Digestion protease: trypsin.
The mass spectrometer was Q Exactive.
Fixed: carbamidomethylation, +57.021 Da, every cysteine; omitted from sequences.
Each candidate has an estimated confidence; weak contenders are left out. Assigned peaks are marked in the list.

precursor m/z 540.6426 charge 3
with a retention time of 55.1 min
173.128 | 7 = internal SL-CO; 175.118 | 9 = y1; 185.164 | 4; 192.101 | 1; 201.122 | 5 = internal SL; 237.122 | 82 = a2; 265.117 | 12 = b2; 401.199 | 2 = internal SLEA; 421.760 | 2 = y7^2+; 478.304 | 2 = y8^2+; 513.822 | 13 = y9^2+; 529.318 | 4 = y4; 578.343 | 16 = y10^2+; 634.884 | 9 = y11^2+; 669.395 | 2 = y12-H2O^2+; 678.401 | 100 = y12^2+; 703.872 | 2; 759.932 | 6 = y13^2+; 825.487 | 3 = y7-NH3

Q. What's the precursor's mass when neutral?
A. 1618.906 Da, which is the difference m/z − 1.00728 multiplied by 3.

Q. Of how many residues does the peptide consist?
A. A total of 14 residues.

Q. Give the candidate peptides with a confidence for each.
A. TYSLEAITVLPTRR
Confidence: 99%
Not ruled out: -

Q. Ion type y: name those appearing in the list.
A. y1, y4, y7, y8, y9, y10, y11, y12 and y13.